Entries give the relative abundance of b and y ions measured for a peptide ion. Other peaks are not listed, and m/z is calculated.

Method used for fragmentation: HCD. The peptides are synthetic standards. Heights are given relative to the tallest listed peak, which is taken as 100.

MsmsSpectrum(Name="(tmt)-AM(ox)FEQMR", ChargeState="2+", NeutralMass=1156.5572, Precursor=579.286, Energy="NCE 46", peakList=[
    (175.119, 100, "y1+"),
    (301.207, 41, "b1+"),
    (306.159, 10, "y2+"),
    (434.218, 26, "y3+"),
    (448.243, 15, "b2+"),
    (563.261, 8, "y4+"),
    (595.311, 5, "b3+"),
    (710.329, 16, "y5+"),
    (724.354, 3, "b4+"),
    (852.412, 3, "b5+")
])

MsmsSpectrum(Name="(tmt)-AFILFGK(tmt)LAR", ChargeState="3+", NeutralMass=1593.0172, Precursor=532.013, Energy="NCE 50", peakList=[
    (175.119, 64, "y1+"),
    (246.156, 8, "y2+"),
    (301.207, 76, "b1+"),
    (359.240, 5, "y3+"),
    (448.276, 100, "b2+"),
    (561.360, 52, "b3+"),
    (618.399, 4, "b7++"),
    (674.444, 22, "b4+"),
    (716.498, 2, "y4+"),
    (773.519, 7, "y5+"),
    (821.512, 4, "b5+"),
    (878.534, 6, "b6+"),
    (920.588, 8, "y6+"),
    (1033.672, 9, "y7+"),
    (1146.756, 4, "y8+")
])

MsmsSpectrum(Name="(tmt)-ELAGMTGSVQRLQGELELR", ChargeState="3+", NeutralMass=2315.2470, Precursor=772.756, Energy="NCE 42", peakList=[
    (175.119, 77, "y1+"),
    (288.203, 100, "y2+"),
    (359.213, 59, "b1+"),
    (417.246, 6, "y3+"),
    (472.297, 32, "b2+"),
    (530.330, 20, "y4+"),
    (543.334, 22, "b3+"),
    (557.322, 3, "y9++"),
    (600.355, 40, "b4+"),
    (621.352, 2, "y10++"),
    (659.372, 2, "y5+"),
    (680.366, 7, "b11++"),
    (714.402, 3, "y12++"),
    (716.394, 21, "y6+"),
    (731.396, 28, "b5+"),
    (742.913, 4, "y13++"),
    (793.436, 3, "y14++"),
    (800.938, 4, "b13++"),
    (829.448, 6, "b14++"),
    (832.444, 8, "b6+"),
    (844.452, 14, "y7+"),
    (887.467, 9, "y16++"),
    (889.465, 11, "b7+"),
    (893.970, 26, "b15++"),
    (922.986, 8, "y17++"),
    (950.512, 6, "b16++"),
    (957.536, 22, "y8+"),
    (976.497, 16, "b8+"),
    (979.528, 11, "y18++"),
    (1015.033, 10, "b17++"),
    (1071.575, 5, "b18++"),
    (1075.566, 4, "b9+"),
    (1203.624, 3, "b10+")
])

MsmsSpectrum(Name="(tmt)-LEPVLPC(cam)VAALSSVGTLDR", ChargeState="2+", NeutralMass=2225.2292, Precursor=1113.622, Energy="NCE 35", peakList=[
    (175.119, 23, "y1+"),
    (290.146, 2, "y2+"),
    (343.254, 39, "b1+"),
    (403.230, 2, "y3+"),
    (472.297, 99, "b2+"),
    (504.278, 2, "y4+"),
    (561.299, 6, "y5+"),
    (569.350, 14, "b3+"),
    (660.367, 3, "y6+"),
    (668.418, 48, "b4+"),
    (723.375, 3, "y14++"),
    (747.400, 4, "y7+"),
    (779.917, 1, "y15++"),
    (781.502, 60, "b5+"),
    (834.432, 8, "y8+"),
    (877.977, 1, "y17++"),
    (947.516, 6, "y9+"),
    (1018.553, 8, "y10+"),
    (1038.586, 4, "b7+"),
    (1089.590, 13, "y11+"),
    (1137.654, 5, "b8+"),
    (1188.658, 6, "y12+"),
    (1208.691, 4, "b9+"),
    (1279.728, 4, "b10+"),
    (1348.689, 7, "y13+"),
    (1392.812, 4, "b11+"),
    (1445.742, 100, "y14+"),
    (1479.844, 1, "b12+"),
    (1558.826, 22, "y15+"),
    (1657.894, 4, "y16+"),
    (1754.947, 69, "y17+"),
    (1883.990, 15, "y18+")
])

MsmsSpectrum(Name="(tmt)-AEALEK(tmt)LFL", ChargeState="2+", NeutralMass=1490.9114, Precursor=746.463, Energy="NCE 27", peakList=[
    (301.207, 16, "b1+"),
    (430.250, 21, "b2+"),
    (501.287, 10, "b3+"),
    (550.839, 30, "b6++"),
    (607.381, 85, "b7++"),
    (614.371, 14, "b4+"),
    (680.916, 100, "b8++"),
    (743.414, 19, "b5+"),
    (749.512, 15, "y4+"),
    (878.555, 9, "y5+"),
    (991.639, 11, "y6+"),
    (1062.676, 13, "y7+"),
    (1191.719, 12, "y8+")
])

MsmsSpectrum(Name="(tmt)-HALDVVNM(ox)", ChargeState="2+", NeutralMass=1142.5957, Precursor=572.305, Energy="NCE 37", peakList=[
    (166.053, 14, "y1+"),
    (280.096, 15, "y2+"),
    (333.692, 39, "b4++"),
    (367.229, 11, "b1+"),
    (383.226, 6, "b5++"),
    (438.266, 14, "b2+"),
    (551.350, 11, "b3+"),
    (666.377, 100, "b4+"),
    (765.446, 38, "b5+"),
    (864.514, 9, "b6+"),
    (978.557, 4, "b7+")
])

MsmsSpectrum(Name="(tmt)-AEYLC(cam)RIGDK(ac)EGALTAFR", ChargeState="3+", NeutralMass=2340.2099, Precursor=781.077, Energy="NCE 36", peakList=[
    (175.119, 53, "y1+"),
    (301.207, 23, "b1+"),
    (322.187, 8, "y2+"),
    (393.224, 8, "y3+"),
    (430.250, 22, "b2+"),
    (494.272, 15, "y4+"),
    (511.768, 22, "b6++"),
    (593.313, 34, "b3+"),
    (654.334, 100, "b9++"),
    (678.393, 11, "y6+"),
    (706.397, 36, "b4+"),
    (735.415, 33, "y7+"),
    (803.908, 10, "b11++"),
    (832.419, 21, "b12++"),
    (864.457, 24, "y8+"),
    (866.428, 10, "b5+"),
    (867.938, 37, "b13++"),
    (924.480, 13, "b14++"),
    (1034.563, 57, "y9+"),
    (1084.056, 10, "b17++"),
    (1206.611, 15, "y11+"),
    (1319.695, 12, "y12+")
])